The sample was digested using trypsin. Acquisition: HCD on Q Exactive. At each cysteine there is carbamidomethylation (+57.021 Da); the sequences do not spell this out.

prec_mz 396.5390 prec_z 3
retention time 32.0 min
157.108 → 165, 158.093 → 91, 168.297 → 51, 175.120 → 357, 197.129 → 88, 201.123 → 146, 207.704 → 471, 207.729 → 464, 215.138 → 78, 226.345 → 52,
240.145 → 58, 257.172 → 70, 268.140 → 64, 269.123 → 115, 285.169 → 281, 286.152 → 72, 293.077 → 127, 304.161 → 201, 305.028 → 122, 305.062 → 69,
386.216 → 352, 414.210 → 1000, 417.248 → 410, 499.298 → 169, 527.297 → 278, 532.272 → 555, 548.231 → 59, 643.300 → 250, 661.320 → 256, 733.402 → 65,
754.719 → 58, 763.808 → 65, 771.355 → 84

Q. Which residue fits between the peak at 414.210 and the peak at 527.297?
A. Peak-to-peak difference 113.087; matches leucine or isoleucine (L/I), residue mass 113.084.

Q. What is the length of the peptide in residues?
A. 9 residues.

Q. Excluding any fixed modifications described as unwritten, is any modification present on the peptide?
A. No, nothing to report.

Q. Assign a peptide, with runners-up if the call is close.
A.
1. RQELEDLER: 0.99

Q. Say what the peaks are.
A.
414.21,b3
532.27,y4
417.25,y3
175.12,y1
386.22,a3
285.17,b2
527.30,b4
661.32,y5
643.30,y5-H2O
304.16,y2
499.30,a4
157.11,y1-H2O
158.09,y1-NH3
771.36,b6
286.15,y2-H2O
257.17,a2
268.14,b2-NH3

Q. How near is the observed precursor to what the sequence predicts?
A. We calculate m/z 396.5387, so the error is +0.8 ppm.